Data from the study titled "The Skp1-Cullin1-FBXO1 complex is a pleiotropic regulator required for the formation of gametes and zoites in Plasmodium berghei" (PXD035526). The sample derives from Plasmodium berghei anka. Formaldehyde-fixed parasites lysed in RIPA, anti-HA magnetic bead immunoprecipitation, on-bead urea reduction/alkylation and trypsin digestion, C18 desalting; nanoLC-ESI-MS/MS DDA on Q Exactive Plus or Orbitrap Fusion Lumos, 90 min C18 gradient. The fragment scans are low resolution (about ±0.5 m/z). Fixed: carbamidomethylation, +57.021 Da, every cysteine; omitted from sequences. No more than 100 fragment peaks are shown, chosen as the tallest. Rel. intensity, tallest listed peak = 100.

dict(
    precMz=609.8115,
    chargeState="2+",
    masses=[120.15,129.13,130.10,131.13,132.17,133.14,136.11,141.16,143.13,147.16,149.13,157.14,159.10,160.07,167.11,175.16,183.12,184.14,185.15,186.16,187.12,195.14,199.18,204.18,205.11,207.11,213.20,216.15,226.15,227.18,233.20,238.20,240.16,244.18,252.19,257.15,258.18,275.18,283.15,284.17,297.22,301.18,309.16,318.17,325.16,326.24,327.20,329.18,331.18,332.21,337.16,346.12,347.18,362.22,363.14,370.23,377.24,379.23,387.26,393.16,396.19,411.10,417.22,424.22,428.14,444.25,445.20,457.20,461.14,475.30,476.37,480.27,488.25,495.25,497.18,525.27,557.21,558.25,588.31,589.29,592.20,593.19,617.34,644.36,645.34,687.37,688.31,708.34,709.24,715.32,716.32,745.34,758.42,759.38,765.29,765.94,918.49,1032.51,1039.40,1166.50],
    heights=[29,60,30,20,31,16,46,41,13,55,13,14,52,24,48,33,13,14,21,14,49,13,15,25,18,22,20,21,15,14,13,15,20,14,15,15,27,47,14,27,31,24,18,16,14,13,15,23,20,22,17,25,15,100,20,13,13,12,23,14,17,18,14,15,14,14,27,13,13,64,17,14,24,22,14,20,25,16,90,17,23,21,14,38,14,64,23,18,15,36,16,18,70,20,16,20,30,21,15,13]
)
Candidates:
- GENCAVIISQK (prob. 99%)
Modified residues: only the fixed ones; Molecular formula: C50H87N15O18S; Theoretical neutral mass: 1217.6074 Da; Intensity explained: 38%; Backbone bonds with an ion: 9 of 10
Peak labels: y1-H2O 129.13 | y1 147.16 | a2 159.10 | b2 187.12 | y2-H2O 257.15 | y2-NH3 258.18 | y2 275.18 | b3-H2O 283.15 | b3-NH3 284.17 | b3 301.18 | y3 362.22 | y3 iso1 363.14 | b4 461.14 | y4 475.30 | y4 iso1 476.37 | y5 588.31 | y5 iso1 589.29 | y6 687.37 | y6 iso1 688.31 | y7 758.42 | y7 iso1 759.38 | y8 918.49 | y9 1032.51